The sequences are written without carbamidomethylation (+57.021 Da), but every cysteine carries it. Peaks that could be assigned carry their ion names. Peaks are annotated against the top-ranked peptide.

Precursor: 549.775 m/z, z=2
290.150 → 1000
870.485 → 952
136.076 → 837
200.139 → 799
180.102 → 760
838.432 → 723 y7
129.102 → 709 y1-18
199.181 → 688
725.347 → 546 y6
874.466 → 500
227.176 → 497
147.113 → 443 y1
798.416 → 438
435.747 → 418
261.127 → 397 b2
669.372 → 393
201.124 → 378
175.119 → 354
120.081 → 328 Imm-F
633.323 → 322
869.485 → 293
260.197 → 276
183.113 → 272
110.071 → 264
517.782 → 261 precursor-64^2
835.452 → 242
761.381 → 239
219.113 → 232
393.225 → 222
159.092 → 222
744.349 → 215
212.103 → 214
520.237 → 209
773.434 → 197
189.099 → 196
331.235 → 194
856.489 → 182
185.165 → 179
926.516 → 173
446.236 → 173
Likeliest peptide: LM(ox)ISFTQDK
Certainty: 0.90
Close rivals: none close
Calculated monoisotopic mass: 1097.5427 Da | Explained intensity: 21% | Bonds covered: 3 of 8 | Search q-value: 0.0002 | Measured neutral mass: 1097.535 Da | Order not shown by the fragments: L1-M2, S4-D8

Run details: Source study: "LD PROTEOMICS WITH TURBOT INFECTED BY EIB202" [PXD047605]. The sample comes from Scophthalmus maximus. Sample conditions: material: liver lipid droplets; time: 48 hours post-injection; treatment: PBS injection (control). Cleavage enzyme: trypsin. Run on Q Exactive HF, fragmented with HCD.